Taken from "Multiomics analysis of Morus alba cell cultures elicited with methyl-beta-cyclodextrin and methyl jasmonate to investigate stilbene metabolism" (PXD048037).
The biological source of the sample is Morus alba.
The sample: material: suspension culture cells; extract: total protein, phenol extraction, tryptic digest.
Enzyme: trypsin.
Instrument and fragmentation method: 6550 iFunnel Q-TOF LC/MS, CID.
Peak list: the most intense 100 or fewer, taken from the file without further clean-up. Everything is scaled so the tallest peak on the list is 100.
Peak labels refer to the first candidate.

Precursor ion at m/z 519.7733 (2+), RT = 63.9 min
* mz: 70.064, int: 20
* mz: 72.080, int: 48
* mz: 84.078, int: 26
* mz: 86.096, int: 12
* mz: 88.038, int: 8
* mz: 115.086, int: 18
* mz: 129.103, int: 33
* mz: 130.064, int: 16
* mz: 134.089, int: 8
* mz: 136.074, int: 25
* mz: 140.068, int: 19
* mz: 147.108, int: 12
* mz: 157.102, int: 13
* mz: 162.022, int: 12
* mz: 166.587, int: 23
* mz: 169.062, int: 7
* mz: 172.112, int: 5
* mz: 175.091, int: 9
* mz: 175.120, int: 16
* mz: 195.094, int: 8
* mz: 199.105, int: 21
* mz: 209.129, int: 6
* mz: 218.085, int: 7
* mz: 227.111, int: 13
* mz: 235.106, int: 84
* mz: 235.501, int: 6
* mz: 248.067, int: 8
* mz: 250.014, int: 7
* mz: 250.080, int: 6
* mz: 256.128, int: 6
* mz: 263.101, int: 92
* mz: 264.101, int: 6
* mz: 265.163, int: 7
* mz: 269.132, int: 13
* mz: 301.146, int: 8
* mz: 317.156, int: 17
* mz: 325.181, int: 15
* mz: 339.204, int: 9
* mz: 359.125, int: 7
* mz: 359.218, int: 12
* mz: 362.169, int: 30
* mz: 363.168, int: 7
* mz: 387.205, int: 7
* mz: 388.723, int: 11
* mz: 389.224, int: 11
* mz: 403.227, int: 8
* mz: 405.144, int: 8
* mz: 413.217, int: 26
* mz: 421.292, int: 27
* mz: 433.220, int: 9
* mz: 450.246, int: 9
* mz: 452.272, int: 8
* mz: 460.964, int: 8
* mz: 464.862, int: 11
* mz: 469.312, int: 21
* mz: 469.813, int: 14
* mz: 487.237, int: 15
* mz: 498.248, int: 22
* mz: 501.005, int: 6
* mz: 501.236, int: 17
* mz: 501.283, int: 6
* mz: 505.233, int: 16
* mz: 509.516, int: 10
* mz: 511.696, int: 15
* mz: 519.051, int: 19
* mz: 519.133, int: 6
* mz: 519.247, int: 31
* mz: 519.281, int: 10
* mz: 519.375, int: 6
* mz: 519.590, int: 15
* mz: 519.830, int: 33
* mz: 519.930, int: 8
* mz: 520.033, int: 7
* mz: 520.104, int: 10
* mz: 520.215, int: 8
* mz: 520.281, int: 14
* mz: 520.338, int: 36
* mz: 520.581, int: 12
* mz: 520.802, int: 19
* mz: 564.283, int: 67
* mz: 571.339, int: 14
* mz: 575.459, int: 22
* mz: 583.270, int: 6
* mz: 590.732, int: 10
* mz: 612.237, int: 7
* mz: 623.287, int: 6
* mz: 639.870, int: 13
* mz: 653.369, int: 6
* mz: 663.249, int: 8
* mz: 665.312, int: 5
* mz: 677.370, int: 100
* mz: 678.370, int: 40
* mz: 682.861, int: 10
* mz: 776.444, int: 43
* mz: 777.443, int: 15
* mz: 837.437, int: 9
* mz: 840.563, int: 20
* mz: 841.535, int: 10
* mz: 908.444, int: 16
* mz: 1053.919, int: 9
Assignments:
mz,ion
72.080,imm V
86.096,imm L/I
88.038,a1
175.120,y1
235.106,a2
263.101,b2
362.169,b3
388.723,y6^2
389.224,y6^2 13C
433.220,y3-NH3
450.246,y3
564.283,y4
677.370,y5
678.370,y5 13C
776.444,y6
777.443,y6 13C
Best hit: DFVLNQFR (0.99)
Mods: none
Calculated monoisotopic mass: 1037.5294 Da
Precursor mass error: +2.5 ppm
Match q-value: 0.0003
Precursor neutral mass: 1037.532 Da
Stretches of unproven order: D1-F2, Q6-F7